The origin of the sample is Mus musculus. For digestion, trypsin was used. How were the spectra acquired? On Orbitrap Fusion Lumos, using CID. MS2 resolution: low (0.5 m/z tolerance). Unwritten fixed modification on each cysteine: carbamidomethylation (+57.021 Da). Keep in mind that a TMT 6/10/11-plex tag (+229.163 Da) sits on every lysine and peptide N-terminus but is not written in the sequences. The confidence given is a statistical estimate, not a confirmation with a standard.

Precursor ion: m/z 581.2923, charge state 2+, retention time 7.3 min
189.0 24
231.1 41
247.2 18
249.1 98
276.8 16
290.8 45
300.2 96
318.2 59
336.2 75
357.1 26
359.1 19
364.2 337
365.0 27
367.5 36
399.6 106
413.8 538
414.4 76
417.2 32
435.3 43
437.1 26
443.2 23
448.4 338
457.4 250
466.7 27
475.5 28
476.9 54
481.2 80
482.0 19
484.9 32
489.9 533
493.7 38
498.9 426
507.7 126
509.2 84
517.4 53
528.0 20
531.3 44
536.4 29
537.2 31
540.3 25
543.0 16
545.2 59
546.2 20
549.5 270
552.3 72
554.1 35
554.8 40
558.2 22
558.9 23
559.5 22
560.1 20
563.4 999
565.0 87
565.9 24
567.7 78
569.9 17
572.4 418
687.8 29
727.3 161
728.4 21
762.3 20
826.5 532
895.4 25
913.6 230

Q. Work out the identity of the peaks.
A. {"249.1": "y2+ +TE", "336.2": "y3+ +S", "435.3": "y4+ +V", "481.2": "b2+ +HN", "727.3": "b4+ +VM[Oxidation]", "364.2": "b4++", "826.5": "b5+ +V", "413.8": "b5++", "913.6": "b6+ +S", "457.4": "b6++", "507.7": "b7++ +T", "231.1": "y2-H2O+", "318.2": "y3-H2O+", "417.2": "y4-H2O+", "563.4": "b3-NH3+", "895.4": "b6-H2O+", "552.3": "a3+", "572.4": "prec-H2O++", "728.4": "b4+ isotope"}

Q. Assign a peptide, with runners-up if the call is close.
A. HNVM[Oxidation]VSTE, probability 99%